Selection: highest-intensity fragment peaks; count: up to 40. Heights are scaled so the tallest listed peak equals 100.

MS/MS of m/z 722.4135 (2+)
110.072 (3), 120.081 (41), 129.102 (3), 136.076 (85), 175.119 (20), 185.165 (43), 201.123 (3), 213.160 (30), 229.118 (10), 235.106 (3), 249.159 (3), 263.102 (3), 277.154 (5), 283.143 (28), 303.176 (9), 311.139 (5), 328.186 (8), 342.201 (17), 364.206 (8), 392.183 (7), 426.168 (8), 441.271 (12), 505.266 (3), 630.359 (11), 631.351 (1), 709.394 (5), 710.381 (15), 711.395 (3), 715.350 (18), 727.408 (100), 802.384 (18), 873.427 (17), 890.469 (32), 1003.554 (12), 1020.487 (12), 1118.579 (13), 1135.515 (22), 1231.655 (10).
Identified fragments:
- y7, 727.408
- immonium Y, 136.076
- a2, 185.165
- y8, 890.469
- b2, 213.160
- y1, 175.119
- internal LDL, 342.201
- y7-NH3, 710.381
- y10, 1118.579
- b4, 441.271
- y9, 1003.554
- y6, 630.359
- y11, 1231.655
- internal LD, 229.118
- y7^2, 364.206
- internal VLD, 328.186
- internal DLY, 392.183
- y7-H2O, 709.394
- internal LY, 277.154
- internal LY-CO, 249.159
- internal LDLY, 505.266
- internal SI, 201.123
Match: LVLDLYPPGTSIR (prob. 99%)
PTMs: none
Matched intensity: 70%
Bonds covered: 7 of 12
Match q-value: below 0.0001
Stretches of unproven order: L1-V2, P8-I12

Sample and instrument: Biological source: Arabidopsis thaliana. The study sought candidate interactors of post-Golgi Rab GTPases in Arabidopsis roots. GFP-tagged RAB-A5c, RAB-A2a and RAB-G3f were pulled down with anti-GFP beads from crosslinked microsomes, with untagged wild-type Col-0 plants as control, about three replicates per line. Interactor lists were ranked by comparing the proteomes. Conditions of this sample: strain: Col-0; material: roots; treatment: naphthyl acetic acid; dose: 5 µM; time: 3 days after treatment (17 days growth); medium: 0.3x Murashige and Skoog, 1% sucrose, liquid; extract: anti-GFP co-immunoprecipitation of crosslinked microsomes. Peptides were generated by digestion with trypsin. The experiment used Q Exactive as its mass spectrometer.